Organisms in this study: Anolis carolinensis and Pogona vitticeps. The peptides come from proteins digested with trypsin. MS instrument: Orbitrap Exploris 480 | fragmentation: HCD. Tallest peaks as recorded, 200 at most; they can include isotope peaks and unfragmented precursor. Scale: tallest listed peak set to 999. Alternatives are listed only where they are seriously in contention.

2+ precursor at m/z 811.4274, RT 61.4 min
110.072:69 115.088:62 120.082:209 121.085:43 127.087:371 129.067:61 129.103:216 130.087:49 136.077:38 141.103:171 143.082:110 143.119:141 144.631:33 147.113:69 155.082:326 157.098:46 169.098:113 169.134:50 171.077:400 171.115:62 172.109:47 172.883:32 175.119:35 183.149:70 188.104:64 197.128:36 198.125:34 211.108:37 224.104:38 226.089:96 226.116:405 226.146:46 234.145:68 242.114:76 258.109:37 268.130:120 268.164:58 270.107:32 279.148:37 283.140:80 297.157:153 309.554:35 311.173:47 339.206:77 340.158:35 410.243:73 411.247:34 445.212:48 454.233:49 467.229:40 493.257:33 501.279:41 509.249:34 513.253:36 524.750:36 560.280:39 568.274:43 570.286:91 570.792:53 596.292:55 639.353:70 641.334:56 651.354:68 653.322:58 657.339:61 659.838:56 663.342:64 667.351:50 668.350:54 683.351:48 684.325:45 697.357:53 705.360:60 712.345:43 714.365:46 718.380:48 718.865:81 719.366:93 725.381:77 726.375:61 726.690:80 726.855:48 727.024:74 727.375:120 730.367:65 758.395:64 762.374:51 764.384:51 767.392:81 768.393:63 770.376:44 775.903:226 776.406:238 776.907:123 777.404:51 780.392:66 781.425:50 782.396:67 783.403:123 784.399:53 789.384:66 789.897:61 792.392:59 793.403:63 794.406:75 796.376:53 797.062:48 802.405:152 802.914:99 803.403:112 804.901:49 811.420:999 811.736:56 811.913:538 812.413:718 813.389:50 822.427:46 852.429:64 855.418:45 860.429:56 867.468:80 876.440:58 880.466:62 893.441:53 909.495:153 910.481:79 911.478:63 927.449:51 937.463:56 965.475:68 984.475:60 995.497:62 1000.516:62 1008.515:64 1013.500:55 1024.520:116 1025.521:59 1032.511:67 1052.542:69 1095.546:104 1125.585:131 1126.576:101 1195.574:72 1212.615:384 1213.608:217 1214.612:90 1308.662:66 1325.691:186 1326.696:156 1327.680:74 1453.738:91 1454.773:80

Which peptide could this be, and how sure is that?
APQLSTDQLRMFSK 99%

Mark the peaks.
120.082: immonium F | 121.085: immonium F M+1 | 129.103: y1-H2O | 130.087: y1-NH3 | 141.103: a2 | 147.113: y1 | 169.098: b2 | 234.145: y2 | 279.148: b3-H2O | 297.157: b3 | 410.243: b4 | 411.247: b4 M+1 | 663.342: y11++ | 668.350: y5 | 718.380: y12-H2O++ | 718.865: y12-NH3++ | 719.366: y12-NH3++ M+1 | 727.375: y12++ | 767.392: y13-NH3++ | 775.903: y13++ | 776.406: y13++ M+1 | 776.907: y13++ M+2 | 777.404: y13++ M+3 | 781.425: y6 | 802.405: precursor-H2O++ | 802.914: precursor-H2O++ M+1 | 811.420: precursor++ | 909.495: y7 | 937.463: b9-NH3 | 1024.520: y8 | 1025.521: y8 M+1 | 1125.585: y9 | 1195.574: y10-NH3 | 1212.615: y10 | 1213.608: y10 M+1 | 1214.612: y10 M+2 | 1308.662: y11-NH3 | 1325.691: y11 | 1326.696: y11 M+1 | 1453.738: y12

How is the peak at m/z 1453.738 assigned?
The identity of the m/z 1453.738 peak is y12: the last 12 residues (QLSTDQLRMFSK), charge 1+.

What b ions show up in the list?
b2, b3 and b4.

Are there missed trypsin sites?
Total missed: 1 (after R10).